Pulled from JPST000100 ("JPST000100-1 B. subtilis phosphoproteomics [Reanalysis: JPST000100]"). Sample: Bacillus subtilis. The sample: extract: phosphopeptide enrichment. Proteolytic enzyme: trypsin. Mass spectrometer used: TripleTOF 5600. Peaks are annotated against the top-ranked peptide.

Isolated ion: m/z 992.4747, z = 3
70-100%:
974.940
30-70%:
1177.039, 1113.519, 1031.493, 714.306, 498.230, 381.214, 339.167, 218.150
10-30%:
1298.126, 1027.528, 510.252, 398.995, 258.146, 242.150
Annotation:
218.150 → y2
381.214 → y3
510.252 → y4
498.230 → b4
714.306 → b6
974.940 → b16 2+
1031.493 → b17 2+
1177.039 → b20 2+
242.150 → internal AGI
Peptide matches: {"RPEDTDMVIFRENTEDIYAGIEYAK": "highly likely, 90%"}
Molecular formula: C130H199N33O45S
Calculated monoisotopic mass: 2974.4019 Da
Mass error: +0.1 ppm
Matched intensity: 75%
Backbone bonds with an ion: 8 of 24
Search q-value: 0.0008
Protein: Isocitrate dehydrogenase [NADP] (icd, P39126)
Residues: 134-158
Taxon: Bacillus subtilis
Measured neutral mass: 2974.402 Da